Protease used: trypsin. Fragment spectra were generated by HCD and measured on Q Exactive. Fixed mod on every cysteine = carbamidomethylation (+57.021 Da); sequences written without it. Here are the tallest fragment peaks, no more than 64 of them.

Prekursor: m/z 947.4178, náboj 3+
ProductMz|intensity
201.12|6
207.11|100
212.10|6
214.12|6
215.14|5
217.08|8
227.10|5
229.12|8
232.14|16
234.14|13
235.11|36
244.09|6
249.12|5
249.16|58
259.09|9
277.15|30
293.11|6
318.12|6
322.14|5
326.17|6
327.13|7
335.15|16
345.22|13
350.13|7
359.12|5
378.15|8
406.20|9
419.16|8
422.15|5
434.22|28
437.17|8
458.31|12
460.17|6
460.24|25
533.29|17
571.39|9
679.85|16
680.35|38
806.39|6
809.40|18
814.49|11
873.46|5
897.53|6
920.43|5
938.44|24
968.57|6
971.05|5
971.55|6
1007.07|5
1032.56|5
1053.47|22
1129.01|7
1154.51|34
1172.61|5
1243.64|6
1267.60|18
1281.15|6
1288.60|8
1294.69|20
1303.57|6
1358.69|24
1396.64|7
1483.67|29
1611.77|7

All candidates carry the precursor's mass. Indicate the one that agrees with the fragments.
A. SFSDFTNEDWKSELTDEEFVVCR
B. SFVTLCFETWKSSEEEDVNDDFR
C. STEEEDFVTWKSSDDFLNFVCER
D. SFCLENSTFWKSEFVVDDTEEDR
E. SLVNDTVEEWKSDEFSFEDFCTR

A, that is, SFSDFTNEDWKSELTDEEFVVCR. How many b and y ions match? 18 for A, 2 for B, 0 for C, 2 for D and 1 for E.

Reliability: 99%
Peaks accounted for: a2 = 207.11, int(LT) = 215.14, int(SE) = 217.08, b2 = 235.11, int(NE) = 244.09, int(FT) = 249.12, int(EE) = 259.09, y2-NH3 = 318.12, b3 = 322.14, y2 = 335.15, int(FSD) = 350.13, int(NED) = 359.12, b4-H2O = 419.16, y3 = 434.22, b4 = 437.17, int(TNED) = 460.17, y4 = 533.29, y5 = 680.35, y13^2 = 806.39, y6 = 809.40, y7-H2O = 920.43, y7 = 938.44, y8 = 1053.47, y18^2 = 1129.01, y9 = 1154.51, y10 = 1267.60, y21^2 = 1303.57, y11 = 1396.64, y12 = 1483.67, y13 = 1611.77